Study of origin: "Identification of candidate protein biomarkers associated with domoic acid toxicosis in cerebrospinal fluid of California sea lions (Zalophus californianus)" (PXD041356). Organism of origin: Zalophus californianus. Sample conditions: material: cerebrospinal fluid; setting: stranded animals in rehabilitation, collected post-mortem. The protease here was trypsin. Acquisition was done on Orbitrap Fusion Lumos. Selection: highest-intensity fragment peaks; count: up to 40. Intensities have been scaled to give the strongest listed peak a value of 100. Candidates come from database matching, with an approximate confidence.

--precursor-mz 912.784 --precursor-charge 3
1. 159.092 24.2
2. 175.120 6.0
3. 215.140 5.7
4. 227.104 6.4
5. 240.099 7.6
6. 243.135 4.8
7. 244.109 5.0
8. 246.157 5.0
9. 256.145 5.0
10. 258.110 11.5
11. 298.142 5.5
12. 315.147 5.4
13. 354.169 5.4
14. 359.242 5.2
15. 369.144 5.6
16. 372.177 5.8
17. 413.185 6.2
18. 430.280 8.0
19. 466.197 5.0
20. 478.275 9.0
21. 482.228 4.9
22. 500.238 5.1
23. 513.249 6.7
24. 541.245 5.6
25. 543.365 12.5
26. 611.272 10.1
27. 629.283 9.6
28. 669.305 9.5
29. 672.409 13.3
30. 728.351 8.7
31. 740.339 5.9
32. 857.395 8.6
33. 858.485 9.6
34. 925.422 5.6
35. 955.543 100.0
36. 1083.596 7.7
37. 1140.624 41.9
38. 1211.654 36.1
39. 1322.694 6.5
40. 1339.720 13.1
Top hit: ELEQEVEPEAGWQAGQPWELALAR
Certainty: secure, 99%
PTMs: none | Elemental formula: C122H182N32O40 | Monoisotopic mass: 2735.3191 Da | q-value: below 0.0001 | Species: Zalophus californianus | Precursor neutral mass: 2735.330 Da
Explained peaks:
159.092,W immonium
175.120,y1
215.140,a2
227.104,int(EP)
240.099,int(EQ-H2O)
243.135,b2
244.109,int(GW)
246.157,y2
258.110,int(EQ)
298.142,int(PEA)
315.147,int(WQ)
354.169,b3-H2O
359.242,y3
372.177,b3
413.185,int(PWE)
430.280,y4
478.275,y8++
482.228,b4-H2O
500.238,b4
541.245,int(QPWE)
543.365,y5
611.272,b5-H2O
629.283,b5
669.305,int(PEAGWQ)
672.409,y6
728.351,b6
857.395,b7
858.485,y7
955.543,y8
1083.596,y9
1140.624,y10
1211.654,y11
1322.694,y12-NH3
1339.720,y12